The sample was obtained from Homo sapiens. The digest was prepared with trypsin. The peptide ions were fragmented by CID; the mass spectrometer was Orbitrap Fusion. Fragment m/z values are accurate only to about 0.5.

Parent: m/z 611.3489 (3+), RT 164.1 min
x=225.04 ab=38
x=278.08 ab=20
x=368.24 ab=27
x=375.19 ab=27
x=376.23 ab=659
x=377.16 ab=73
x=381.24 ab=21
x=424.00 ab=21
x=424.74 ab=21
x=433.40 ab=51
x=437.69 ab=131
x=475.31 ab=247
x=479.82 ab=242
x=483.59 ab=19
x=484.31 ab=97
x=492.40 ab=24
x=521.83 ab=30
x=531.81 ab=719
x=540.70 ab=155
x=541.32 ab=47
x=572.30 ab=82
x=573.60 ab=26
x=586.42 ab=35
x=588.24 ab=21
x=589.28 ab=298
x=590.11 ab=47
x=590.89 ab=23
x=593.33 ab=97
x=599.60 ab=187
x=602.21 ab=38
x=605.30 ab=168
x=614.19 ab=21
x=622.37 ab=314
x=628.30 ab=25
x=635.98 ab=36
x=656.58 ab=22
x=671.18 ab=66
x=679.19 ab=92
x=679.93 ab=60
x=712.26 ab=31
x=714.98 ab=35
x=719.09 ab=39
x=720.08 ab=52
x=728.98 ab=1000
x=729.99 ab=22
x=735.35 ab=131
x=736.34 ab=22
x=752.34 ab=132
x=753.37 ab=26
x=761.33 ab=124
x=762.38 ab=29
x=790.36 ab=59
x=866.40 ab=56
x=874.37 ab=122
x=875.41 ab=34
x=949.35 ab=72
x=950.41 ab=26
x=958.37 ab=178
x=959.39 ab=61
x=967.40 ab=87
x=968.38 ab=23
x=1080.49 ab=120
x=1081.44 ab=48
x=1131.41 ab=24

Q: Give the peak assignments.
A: 376.23: y_1, 377.16: y_1+i, 475.31: y_2 or b_6-H2O^2, 531.81: b_7-H2O^2, 540.70: b_7^2, 572.30: b_3 or y_3-NH3, 589.28: y_3, 590.11: y_3+i, 605.30: prec-H2O^3, 622.37: b_8^2, 728.98: b_10^2, 735.35: y_4-NH3, 736.34: y_4-NH3+i, 752.34: y_4, 753.37: y_4+i, 866.40: b_5, 967.40: b_6, 968.38: b_6+i, 1080.49: b_7, 1081.44: b_7+i

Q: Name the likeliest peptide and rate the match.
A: {"(tmt)-VENFFTLYNVK(tmt)": "very strong, 99%"}

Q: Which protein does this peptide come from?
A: Trafficking protein particle complex subunit 10 (TRAPPC10, P48553), residues 1052 to 1062.

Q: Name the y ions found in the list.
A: y1, y3 and y4.

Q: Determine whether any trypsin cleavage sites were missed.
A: There are none.

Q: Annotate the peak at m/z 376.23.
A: The peak at m/z 376.23 belongs to y_1, i.e. the last residue (K), charge 1+.